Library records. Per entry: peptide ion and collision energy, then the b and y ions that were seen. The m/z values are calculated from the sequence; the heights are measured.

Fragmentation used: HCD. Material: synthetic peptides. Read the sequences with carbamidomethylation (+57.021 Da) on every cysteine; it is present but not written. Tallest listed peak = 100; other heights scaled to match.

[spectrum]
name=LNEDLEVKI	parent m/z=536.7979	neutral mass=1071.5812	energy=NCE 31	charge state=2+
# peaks
132.1019 Th / 29 = y1
228.1343 Th / 67 = b2
260.1969 Th / 100 = y2
357.1768 Th / 10 = b3
359.2653 Th / 41 = y3
471.2505 Th / 13 = b8^2
472.2038 Th / 20 = b4
480.2558 Th / 92 = y8^2
488.3079 Th / 29 = y4
601.3920 Th / 41 = y5
714.3304 Th / 11 = b6
716.4189 Th / 38 = y6
813.3989 Th / 4 = b7
845.4615 Th / 89 = y7
941.4938 Th / 11 = b8
959.5044 Th / 93 = y8

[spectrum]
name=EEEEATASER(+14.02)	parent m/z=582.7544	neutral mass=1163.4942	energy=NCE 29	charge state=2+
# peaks
189.1346 Th / 9 = y1
259.0925 Th / 49 = b2
289.1506 Th / 3 = y5^2
318.1772 Th / 7 = y2
388.1351 Th / 8 = b3
405.2092 Th / 37 = y3
453.7118 Th / 1 = y8^2
476.2463 Th / 59 = y4
517.1777 Th / 3 = b4
577.2940 Th / 100 = y5
588.2148 Th / 1 = b5
648.3311 Th / 91 = y6
777.3737 Th / 52 = y7
906.4163 Th / 56 = y8
1035.4589 Th / 1 = y9

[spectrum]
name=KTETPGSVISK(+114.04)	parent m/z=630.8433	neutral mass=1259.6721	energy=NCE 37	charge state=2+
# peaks
230.1499 Th / 4 = b2
261.1557 Th / 59 = y1
348.1878 Th / 100 = y2
359.1925 Th / 4 = b3
460.2402 Th / 12 = b4
461.2718 Th / 14 = y3
560.3402 Th / 2 = y4
614.3144 Th / 3 = b6
647.3723 Th / 1 = y5
701.3464 Th / 10 = b7
800.4149 Th / 26 = b8
801.4465 Th / 16 = y7
902.4942 Th / 2 = y8
913.4989 Th / 13 = b9
1000.5309 Th / 4 = b10

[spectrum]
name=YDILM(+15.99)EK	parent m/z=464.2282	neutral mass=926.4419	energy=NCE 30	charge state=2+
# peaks
147.1128 Th / 13 = y1
276.1554 Th / 17 = y2
279.0975 Th / 60 = b2
325.1831 Th / 3 = y5^2
392.1816 Th / 9 = b3
423.1908 Th / 46 = y3
536.2748 Th / 73 = y4
649.3589 Th / 92 = y5
764.3859 Th / 100 = y6

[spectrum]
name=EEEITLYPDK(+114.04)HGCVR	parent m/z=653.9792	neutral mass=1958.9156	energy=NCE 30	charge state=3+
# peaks
175.1190 Th / 3 = y1
259.0925 Th / 11 = b2
388.1351 Th / 12 = b3
434.2180 Th / 1 = y3
435.7218 Th / 10 = y6^2
491.2395 Th / 10 = y4
493.2353 Th / 6 = y7^2
501.2191 Th / 1 = b4
541.7617 Th / 100 = y8^2
623.2933 Th / 66 = y9^2
628.2984 Th / 11 = y5
679.8353 Th / 16 = y10^2
730.3592 Th / 36 = y11^2
786.9012 Th / 8 = y12^2
851.4225 Th / 5 = y13^2
870.4363 Th / 5 = y6
985.4632 Th / 3 = y7
1082.5160 Th / 26 = y8
1245.5793 Th / 4 = y9

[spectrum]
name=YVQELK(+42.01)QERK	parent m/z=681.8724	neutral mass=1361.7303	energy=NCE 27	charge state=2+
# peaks
147.1128 Th / 4 = y1
263.1390 Th / 29 = b2
303.2139 Th / 20 = y2
391.1976 Th / 19 = b3
432.2565 Th / 9 = y3
520.2402 Th / 17 = b4
550.8066 Th / 100 = y8^2
560.3151 Th / 23 = y4
600.3408 Th / 37 = y9^2
608.8196 Th / 6 = b9^2
633.3243 Th / 9 = b5
730.4206 Th / 36 = y5
803.4298 Th / 6 = b6
843.5047 Th / 36 = y6
931.4883 Th / 2 = b7
972.5472 Th / 54 = y7
1060.5310 Th / 7 = b8
1100.6058 Th / 62 = y8
1216.6321 Th / 6 = b9

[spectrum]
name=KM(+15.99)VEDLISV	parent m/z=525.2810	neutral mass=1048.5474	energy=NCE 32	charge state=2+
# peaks
118.0863 Th / 24 = y1
205.1183 Th / 100 = y2
276.1376 Th / 3 = b2
310.1414 Th / 1 = b5^2
318.2024 Th / 2 = y3
375.2061 Th / 3 = b3
423.2255 Th / 1 = b7^2
466.7415 Th / 5 = b8^2
504.2487 Th / 7 = b4
619.2756 Th / 25 = b5
732.3597 Th / 75 = b6
845.4437 Th / 30 = b7
932.4758 Th / 5 = b8

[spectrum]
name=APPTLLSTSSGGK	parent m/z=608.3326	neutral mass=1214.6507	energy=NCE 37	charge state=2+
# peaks
147.1128 Th / 10 = y1
169.0972 Th / 55 = b2
204.1343 Th / 9 = y2
261.1557 Th / 16 = y3
266.1499 Th / 5 = b3
348.1878 Th / 20 = y4
367.1976 Th / 5 = b4
435.2198 Th / 25 = y5
480.2816 Th / 4 = b5
524.2877 Th / 16 = y11^2
536.2675 Th / 28 = y6
572.8140 Th / 59 = y12^2
593.3657 Th / 2 = b6
623.2995 Th / 66 = y7
736.3835 Th / 50 = y8
849.4677 Th / 31 = y9
950.5153 Th / 28 = y10
1047.5681 Th / 100 = y11

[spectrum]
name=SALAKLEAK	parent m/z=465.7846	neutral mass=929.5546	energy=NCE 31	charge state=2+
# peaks
147.1128 Th / 25 = y1
159.0764 Th / 48 = b2
218.1499 Th / 59 = y2
272.1605 Th / 36 = b3
294.6894 Th / 4 = y5^2
330.2080 Th / 8 = y6^2
343.1976 Th / 13 = b4
347.1925 Th / 14 = y3
386.7500 Th / 65 = y7^2
422.2686 Th / 27 = y8^2
460.2766 Th / 36 = y4
471.2926 Th / 3 = b5
584.3766 Th / 10 = b6
588.3715 Th / 47 = y5
659.4086 Th / 100 = y6
713.4192 Th / 15 = b7
772.4927 Th / 55 = y7
784.4564 Th / 4 = b8
843.5298 Th / 3 = y8

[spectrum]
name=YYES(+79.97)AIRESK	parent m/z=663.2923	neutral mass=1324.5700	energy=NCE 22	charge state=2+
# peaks
147.1128 Th / 30 = y1
234.1448 Th / 100 = y2
327.1339 Th / 93 = b2
363.1874 Th / 32 = y3
456.1765 Th / 45 = b3
500.2290 Th / 68 = y8^2
519.2885 Th / 67 = y4
581.7606 Th / 64 = y9^2
632.3726 Th / 40 = y5
703.4097 Th / 55 = y6
870.4081 Th / 52 = y7
963.3972 Th / 30 = b7
999.4507 Th / 55 = y8
1092.4398 Th / 86 = b8
1179.4718 Th / 27 = b9

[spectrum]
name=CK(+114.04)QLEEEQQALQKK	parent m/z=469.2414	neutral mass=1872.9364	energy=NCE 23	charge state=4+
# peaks
147.1128 Th / 5 = y1
266.1208 Th / 9 = b3^2
275.2078 Th / 2 = y2
294.1974 Th / 3 = y5^2
322.6629 Th / 9 = b4^2
367.8681 Th / 2 = y9^3
387.1842 Th / 20 = b5^2
403.1758 Th / 7 = b2
403.2664 Th / 3 = y3
422.2560 Th / 6 = y7^2
448.5770 Th / 11 = y11^3
486.7773 Th / 16 = y8^2
491.2632 Th / 3 = y12^3
516.3504 Th / 5 = y4
531.2344 Th / 16 = b3
551.2986 Th / 100 = y9^2
587.3875 Th / 3 = y5
615.8199 Th / 67 = y10^2
644.3185 Th / 16 = b4
672.3619 Th / 27 = y11^2
715.4461 Th / 3 = y6
736.3912 Th / 5 = y12^2
773.3610 Th / 4 = b5